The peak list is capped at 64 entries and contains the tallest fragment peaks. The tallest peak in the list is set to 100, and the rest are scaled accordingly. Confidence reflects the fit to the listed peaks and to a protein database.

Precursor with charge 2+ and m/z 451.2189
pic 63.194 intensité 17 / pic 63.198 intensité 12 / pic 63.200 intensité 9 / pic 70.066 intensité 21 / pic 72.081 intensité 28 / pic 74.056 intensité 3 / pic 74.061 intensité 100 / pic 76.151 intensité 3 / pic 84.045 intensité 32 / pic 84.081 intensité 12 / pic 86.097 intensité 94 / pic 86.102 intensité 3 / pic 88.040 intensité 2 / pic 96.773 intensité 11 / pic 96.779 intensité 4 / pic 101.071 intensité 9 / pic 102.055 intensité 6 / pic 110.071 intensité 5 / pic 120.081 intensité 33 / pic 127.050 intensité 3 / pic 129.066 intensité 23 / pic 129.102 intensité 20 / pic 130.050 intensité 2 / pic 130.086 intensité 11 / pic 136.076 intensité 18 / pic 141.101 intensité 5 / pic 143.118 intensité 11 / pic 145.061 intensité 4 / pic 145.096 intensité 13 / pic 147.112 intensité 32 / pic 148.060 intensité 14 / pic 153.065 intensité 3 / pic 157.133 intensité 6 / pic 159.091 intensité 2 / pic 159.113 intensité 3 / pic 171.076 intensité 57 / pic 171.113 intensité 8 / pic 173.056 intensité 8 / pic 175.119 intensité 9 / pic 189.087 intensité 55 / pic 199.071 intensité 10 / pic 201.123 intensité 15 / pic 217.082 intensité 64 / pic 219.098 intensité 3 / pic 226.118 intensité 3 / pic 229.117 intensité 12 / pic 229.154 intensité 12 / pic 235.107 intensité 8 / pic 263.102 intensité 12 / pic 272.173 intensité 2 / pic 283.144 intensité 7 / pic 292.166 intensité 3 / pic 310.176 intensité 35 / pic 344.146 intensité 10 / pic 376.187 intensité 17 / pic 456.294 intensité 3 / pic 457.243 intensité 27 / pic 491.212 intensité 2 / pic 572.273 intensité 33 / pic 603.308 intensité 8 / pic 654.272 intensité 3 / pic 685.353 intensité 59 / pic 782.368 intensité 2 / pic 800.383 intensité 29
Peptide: TDLDFYK - 99%
Modified residues: none
Formula: C42H60N8O14
Calculated monoisotopic mass: 900.4229 Da
Error: +0.4 ppm
Explained intensity: 65%
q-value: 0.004
Peptide ends: one end was not made by the enzyme
Order not fixed by the main ion series: none
Fragment ions:
| m/z | ion |
|---|---|
| 74.061 | a1 |
| 84.081 | imm(K-NH3) |
| 86.097 | imm(L/I) |
| 88.040 | imm(D) |
| 120.081 | imm(F) |
| 129.102 | y1-H2O |
| 130.086 | y1-NH3 |
| 136.076 | imm(Y) |
| 147.112 | y1 |
| 189.087 | a2 |
| 199.071 | b2-H2O |
| 201.123 | internal DL-CO |
| 217.082 | b2 |
| 229.117 | internal DL |
| 235.107 | internal DF-CO |
| 263.102 | internal DF |
| 292.166 | y2-H2O |
| 310.176 | y2 |
| 344.146 | internal DLD |
| 376.187 | internal LDF |
| 457.243 | y3 |
| 491.212 | internal DLDF |
| 572.273 | y4 |
| 685.353 | y5 |
| 782.368 | y6-H2O |
| 800.383 | y6 |

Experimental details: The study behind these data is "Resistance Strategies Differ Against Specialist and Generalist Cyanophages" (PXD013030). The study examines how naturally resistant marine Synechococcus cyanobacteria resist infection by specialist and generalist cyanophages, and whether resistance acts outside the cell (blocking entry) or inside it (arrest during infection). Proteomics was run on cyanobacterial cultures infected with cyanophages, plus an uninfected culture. The sample: organism: Synechococcus; treatment: cyanophage infection. Proteins were digested with trypsin. Which instrument and fragmentation? Q Exactive and HCD.